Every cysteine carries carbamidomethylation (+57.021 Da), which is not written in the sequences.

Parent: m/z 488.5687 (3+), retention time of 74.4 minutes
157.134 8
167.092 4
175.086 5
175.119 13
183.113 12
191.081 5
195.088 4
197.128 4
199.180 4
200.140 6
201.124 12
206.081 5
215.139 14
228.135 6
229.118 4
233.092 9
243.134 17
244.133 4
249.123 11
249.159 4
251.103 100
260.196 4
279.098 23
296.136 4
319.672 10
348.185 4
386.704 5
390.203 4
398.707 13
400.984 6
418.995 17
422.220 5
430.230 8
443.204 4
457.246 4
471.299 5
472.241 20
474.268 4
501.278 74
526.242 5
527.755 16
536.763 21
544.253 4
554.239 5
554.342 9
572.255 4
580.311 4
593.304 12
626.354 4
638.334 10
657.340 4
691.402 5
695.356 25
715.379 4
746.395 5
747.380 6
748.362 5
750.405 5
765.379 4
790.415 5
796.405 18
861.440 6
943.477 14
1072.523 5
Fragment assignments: a2+ at 251.103, y4+ at 501.278, y6+ at 695.356, b2+ at 279.098, y9++ at 536.763, y8++ at 472.241, y7+ at 796.405, internal IE at 243.134, y9-H2O++ at 527.755, internal IE-CO at 215.139, y8+ at 943.477, y7++ at 398.707, y1+ at 175.119, y10++ at 593.304, internal FT at 249.123, y5++ at 319.672, y5+ at 638.334, y9+ at 1072.523, internal GH-CO at 167.092, b10-H2O++ at 572.255, internal GH at 195.088, y6++ at 348.185, internal FTGH at 443.204, internal IEF at 390.203, internal TGH at 296.136
Interpretation: DYIEFTGHPTQR
Estimated confidence: 0.99
Elemental formula: C65H94N18O21
Monoisotopic mass: 1462.6841 Da
Error: +0.1 ppm
Share of listed intensity explained: 66%
Bond coverage: 8 of 11
From protein: cysteine desulfurase (nifS2, O66947)
Protein's organism: Aquifex aeolicus
Observed mass: 1462.684 Da
Cleavage: one end was not made by the enzyme

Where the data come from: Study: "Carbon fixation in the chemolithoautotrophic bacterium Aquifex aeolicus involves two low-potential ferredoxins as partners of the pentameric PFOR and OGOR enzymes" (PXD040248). The sample comes from Aquifex aeolicus. Conditions of this sample: strain: VF5; material: cells; medium: SME mineral medium with thiosulfate under H2/CO2; time: late exponential phase; extract: total protein extract (5% SDS), S-Trap digestion. Digestion: trypsin. Recorded with HCD fragmentation (instrument: Q Exactive).